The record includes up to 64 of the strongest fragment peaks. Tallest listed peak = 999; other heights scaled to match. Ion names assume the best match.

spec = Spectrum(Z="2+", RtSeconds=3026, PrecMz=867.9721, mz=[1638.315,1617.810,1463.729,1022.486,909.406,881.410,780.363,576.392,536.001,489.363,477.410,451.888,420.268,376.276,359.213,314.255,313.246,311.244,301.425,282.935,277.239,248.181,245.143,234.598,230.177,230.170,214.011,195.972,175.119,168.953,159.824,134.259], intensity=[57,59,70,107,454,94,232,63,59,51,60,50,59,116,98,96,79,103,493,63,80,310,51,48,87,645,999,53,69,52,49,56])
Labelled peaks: [(376.276, "y1"), (489.363, "y2"), (576.392, "y3"), (359.213, "b1"), (780.363, "b4"), (909.406, "b5"), (1022.486, "b6"), (881.410, "a5"), (230.170, "tag ion")]
Candidate sequences:
1. [+229.1629]-EYEEEIHSLK[+229.1629] - confident
Molecular formula: C72[13C]8H125N15[15N]2O25 | Theoretical neutral mass: 1733.9242 Da | Error: +3.2 ppm | Matched intensity: 37% | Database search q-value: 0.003 | Measured neutral mass: 1733.930 Da | Residues whose order the peaks leave open: Y2-E4

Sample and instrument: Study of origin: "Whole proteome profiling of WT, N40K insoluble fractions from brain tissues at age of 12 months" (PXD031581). This sample is of Mus musculus origin. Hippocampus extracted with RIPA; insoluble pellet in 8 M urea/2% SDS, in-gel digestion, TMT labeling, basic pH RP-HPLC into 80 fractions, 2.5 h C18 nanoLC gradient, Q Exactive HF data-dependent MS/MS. The proteins had been digested by trypsin. Spectra were recorded on Q Exactive HF using HCD fragmentation.